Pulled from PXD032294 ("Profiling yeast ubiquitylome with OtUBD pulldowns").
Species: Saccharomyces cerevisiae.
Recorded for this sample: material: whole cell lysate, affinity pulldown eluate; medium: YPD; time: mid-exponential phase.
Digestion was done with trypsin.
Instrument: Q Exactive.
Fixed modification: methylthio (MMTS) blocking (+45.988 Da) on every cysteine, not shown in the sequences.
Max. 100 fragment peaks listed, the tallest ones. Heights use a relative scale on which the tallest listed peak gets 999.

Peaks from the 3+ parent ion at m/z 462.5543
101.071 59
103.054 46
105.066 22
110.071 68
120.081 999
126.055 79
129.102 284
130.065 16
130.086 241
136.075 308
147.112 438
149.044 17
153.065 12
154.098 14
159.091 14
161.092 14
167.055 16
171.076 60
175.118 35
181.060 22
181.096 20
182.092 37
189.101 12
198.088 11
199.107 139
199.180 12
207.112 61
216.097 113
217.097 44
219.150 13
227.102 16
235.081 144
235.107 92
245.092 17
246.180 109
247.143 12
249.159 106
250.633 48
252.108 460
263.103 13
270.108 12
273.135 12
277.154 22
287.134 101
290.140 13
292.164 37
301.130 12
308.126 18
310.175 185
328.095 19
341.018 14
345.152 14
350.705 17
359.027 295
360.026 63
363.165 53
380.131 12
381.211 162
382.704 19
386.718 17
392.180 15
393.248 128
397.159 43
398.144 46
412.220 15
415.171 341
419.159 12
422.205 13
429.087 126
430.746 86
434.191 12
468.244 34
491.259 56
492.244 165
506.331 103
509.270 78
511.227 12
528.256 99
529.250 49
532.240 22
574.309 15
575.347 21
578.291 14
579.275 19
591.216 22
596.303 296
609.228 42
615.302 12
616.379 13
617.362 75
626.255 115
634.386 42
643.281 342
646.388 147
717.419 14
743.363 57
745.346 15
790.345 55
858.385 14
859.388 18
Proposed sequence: NHYLDFSQAYK
Confidence: 99%
Next best: none
Theoretical neutral mass: 1384.6412 Da
Intensity explained: 71%
Bond coverage: 9 of 10
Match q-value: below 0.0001
From protein: Golgi to ER traffic protein 4 (GET4, Q12125)
Residues the ladder does not order: N1-H2
Ions assigned:
120.081: imm F
252.108: b(2)
147.112: y(1)
643.281: b(5)
415.171: b(3)
136.075: imm Y
596.303: y(5)
129.102: y(1)-H2O
130.086: y(1)-NH3
310.175: y(2)
492.244: y(4)-NH3
381.211: y(3)
235.081: b(2)-NH3
626.255: b(5)-NH3
216.097: SQ internal
249.159: YL-CO internal
287.134: SQA internal
528.256: b(4)
235.107: FS internal
509.270: y(4)
110.071: imm H
207.112: FS-CO internal
101.071: imm Q
743.363: y(6)
491.259: y(4)-H2O
790.345: b(6)
363.165: FSQ internal
398.144: b(3)-NH3
217.097: FS-H2O internal
397.159: b(3)-H2O
292.164: y(2)-H2O
277.154: YL internal
579.275: y(5)-NH3
392.180: YLD internal
345.152: FSQ-H2O internal
578.291: y(5)-H2O
263.103: DF internal
290.140: y(5)-NH3(2+)
511.227: b(4)-NH3
301.130: HY internal
273.135: HY-CO internal
198.088: SQ-H2O internal